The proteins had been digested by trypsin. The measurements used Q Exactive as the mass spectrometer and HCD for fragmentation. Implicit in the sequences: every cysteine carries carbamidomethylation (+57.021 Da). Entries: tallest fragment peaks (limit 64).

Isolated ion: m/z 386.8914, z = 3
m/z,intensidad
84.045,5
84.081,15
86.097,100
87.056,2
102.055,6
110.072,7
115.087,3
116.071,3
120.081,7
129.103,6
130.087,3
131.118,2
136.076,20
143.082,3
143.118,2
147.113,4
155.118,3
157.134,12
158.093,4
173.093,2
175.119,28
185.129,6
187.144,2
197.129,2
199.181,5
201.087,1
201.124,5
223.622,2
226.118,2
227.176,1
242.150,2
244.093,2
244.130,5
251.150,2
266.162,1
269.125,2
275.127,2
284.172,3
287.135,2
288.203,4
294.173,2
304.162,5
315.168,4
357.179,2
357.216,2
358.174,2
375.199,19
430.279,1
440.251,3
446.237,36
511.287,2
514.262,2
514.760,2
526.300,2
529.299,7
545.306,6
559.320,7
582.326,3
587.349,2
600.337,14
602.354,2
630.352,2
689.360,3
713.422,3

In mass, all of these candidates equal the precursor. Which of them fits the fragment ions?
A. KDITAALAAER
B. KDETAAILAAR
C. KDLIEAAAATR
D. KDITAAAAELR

Answer: A
Matched ions (b and y): 12 for A, 3 for B, 4 for C and 8 for D.

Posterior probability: 99%
Marked peaks:
86.10,imm L/I
446.24,y4
175.12,y1
375.20,y3
84.08,imm K-NH3
600.34,b6
157.13,int AL-CO
559.32,y5
529.30,b5
102.06,imm E
185.13,int AL
304.16,y2
84.05,imm E-H2O
244.13,b2
158.09,y1-NH3
143.08,int AA
713.42,b7
582.33,b6-H2O
440.25,b4-H2O
115.09,int AA-CO
357.22,b3
223.62,y4++
287.14,y2-NH3
511.29,b5-H2O
358.17,y3-NH3
173.09,int TA
226.12,b2-H2O
630.35,y6
201.09,int AE